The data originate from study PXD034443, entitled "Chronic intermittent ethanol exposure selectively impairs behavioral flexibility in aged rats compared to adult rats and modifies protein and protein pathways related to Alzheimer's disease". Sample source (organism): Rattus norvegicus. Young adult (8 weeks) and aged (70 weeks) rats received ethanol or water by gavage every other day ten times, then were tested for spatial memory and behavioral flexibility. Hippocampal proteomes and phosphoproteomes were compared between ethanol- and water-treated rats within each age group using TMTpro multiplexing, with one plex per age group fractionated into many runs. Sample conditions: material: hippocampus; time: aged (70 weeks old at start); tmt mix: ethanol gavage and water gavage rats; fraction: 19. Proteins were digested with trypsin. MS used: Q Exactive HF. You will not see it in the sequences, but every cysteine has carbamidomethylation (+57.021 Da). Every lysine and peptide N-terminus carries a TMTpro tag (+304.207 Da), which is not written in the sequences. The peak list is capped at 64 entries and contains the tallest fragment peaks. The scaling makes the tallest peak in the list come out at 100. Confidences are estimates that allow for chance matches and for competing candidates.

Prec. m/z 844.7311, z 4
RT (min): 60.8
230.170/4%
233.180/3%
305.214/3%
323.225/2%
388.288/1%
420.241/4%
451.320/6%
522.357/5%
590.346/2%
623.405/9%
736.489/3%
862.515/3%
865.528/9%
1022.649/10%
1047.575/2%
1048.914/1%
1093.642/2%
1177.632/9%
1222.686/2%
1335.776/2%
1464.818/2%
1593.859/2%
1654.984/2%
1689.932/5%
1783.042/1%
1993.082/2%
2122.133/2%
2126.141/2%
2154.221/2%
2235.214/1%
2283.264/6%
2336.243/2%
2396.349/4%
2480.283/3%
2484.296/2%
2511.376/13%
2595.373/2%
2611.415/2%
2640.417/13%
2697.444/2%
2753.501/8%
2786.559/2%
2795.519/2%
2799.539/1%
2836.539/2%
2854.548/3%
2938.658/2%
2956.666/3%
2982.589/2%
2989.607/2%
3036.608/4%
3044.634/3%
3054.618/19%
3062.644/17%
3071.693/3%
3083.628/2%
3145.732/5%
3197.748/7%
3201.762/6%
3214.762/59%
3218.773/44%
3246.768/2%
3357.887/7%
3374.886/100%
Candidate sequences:
1. DVAKPSEEEQKELDEITAK [99%]
PTMs: only the fixed ones
Molecular formula: C123[13C]28H251N27[15N]8O49
Share of listed intensity explained: 29%
Bond coverage: 15 of 18
Source protein: Pre-mRNA-processing factor 17 (Cdc40, B2RYC1)
Location: 204-222
Protein's organism: Rattus norvegicus
Order taken from the database: V2-A3, P5-E7
Peak assignments:
b14	2511.38
b15	2640.42
b4	1022.65
y15++	1177.63
y5	865.53
y3	623.41
b16	2753.50
b12	2283.26
y1	451.32
y2	522.36
b13	2396.35
b1	420.24
y4	736.49
b17	2854.55
y18	2956.67
intact tag	305.21
y18-H2O	2938.66
y7	1093.64
y15-H2O	2336.24
b7	1335.78
b8	1464.82
b11	2154.22
b9	1593.86
y9	1654.98
b3	590.35
b17-H2O	2836.54
y8	1222.69
y16	2786.56
y10	1783.04